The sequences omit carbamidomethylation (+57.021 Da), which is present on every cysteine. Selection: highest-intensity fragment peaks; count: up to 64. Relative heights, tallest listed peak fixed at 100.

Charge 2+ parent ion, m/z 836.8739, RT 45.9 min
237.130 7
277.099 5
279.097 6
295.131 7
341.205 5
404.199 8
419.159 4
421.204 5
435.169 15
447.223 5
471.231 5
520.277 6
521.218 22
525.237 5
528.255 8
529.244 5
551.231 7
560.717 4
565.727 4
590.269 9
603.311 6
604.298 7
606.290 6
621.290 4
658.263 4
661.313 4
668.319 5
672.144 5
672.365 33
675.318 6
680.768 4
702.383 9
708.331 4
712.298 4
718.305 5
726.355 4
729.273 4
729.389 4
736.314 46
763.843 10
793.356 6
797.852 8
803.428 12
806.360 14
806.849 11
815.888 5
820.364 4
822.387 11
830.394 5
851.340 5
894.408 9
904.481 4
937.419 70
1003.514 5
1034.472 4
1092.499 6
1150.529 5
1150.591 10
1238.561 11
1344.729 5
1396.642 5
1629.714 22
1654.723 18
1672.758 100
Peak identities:
ion	m/z
y2	277.099
y4	435.169
y7	736.314
y8	851.340
b2	237.130
b4	471.231
b5	528.255
b6	675.318
b7	822.387
b8	937.419
b9	1034.472
b11	1238.561
b13	1396.642
y7-18	718.305
Possible sequences:
- VHYAGFFDPGFGTEE (confidence 90%)
Modifications: none; Monoisotopic mass: 1671.7205 Da; Error: +7.6 ppm; Backbone bonds with an ion: 9 of 14; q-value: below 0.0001; Protein match: 2'-deoxycytidine 5'-triphosphate deaminase (CCNA_02320, A0A0H3C8S3); Protein positions: 262-276; Cleavage: one end was not made by the enzyme; Residues whose order the peaks leave open: V1-H2, Y3-A4, G10-F11, G12-T13

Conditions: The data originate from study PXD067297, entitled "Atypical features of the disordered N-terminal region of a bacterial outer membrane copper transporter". Organism: Caulobacter vibrioides NA1000. Sample details: strain: NA1000; medium: PYE. Protease for the digest: trypsin. MS instrument: timsTOF Pro.